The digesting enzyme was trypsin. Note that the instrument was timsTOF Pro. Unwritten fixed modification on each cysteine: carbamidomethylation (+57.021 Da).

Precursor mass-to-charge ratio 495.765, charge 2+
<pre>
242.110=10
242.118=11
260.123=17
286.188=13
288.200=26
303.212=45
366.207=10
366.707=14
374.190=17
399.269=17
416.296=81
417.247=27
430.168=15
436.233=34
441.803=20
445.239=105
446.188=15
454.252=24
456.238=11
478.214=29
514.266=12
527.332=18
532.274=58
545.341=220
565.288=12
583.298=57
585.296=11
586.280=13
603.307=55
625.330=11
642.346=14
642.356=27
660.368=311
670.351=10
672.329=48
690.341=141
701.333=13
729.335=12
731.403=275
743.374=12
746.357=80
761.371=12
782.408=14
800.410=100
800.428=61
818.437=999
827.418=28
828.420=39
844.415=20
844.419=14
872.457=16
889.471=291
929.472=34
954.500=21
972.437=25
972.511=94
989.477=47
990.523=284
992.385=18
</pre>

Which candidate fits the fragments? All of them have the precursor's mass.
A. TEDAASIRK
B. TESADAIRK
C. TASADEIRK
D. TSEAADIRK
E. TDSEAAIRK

It is C, TASADEIRK. b and y ions matched: 5 for A, 5 for B, 12 for C, 5 for D and 5 for E.

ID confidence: 99%
Peak labels:
| m/z | ion |
|---|---|
| 242.11 | b3-18 |
| 260.12 | b3 |
| 286.19 | y2-17 |
| 303.21 | y2 |
| 366.21 | y6^2 |
| 399.27 | y3-17 |
| 416.30 | y3 |
| 436.23 | y8-18^2 |
| 445.24 | y8^2 |
| 446.19 | b5 |
| 527.33 | y4-18 |
| 545.34 | y4 |
| 642.36 | y5-18 |
| 660.37 | y5 |
| 731.40 | y6 |
| 800.43 | y7-18 |
| 818.44 | y7 |
| 844.42 | b8 |
| 872.46 | y8-17 |
| 889.47 | y8 |
| 990.52 | parent |